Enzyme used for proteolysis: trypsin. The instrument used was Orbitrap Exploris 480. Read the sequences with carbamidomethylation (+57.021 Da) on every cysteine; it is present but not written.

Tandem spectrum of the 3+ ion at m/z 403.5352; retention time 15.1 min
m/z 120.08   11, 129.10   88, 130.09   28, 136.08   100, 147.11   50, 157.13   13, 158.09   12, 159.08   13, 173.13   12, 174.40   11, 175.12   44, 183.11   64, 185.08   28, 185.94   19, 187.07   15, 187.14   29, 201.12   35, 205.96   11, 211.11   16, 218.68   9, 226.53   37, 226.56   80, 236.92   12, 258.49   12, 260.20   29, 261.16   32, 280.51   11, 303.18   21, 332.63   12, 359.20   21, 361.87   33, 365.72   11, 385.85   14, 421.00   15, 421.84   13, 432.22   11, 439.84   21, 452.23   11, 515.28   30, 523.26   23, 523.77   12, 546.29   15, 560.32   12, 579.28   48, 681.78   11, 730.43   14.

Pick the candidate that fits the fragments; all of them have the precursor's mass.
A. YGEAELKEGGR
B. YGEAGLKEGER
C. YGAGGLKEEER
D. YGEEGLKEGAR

Answer: D
The number of matched b and y ions is 3 for A, 2 for B, 2 for C and 7 for D.

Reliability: confident
Fragment matches:
Y immonium	136.08
y1-NH3	158.09
y1	175.12
y3	303.18
y7++	365.72
y4	432.22
y10++	523.26
y5	560.32
y7	730.43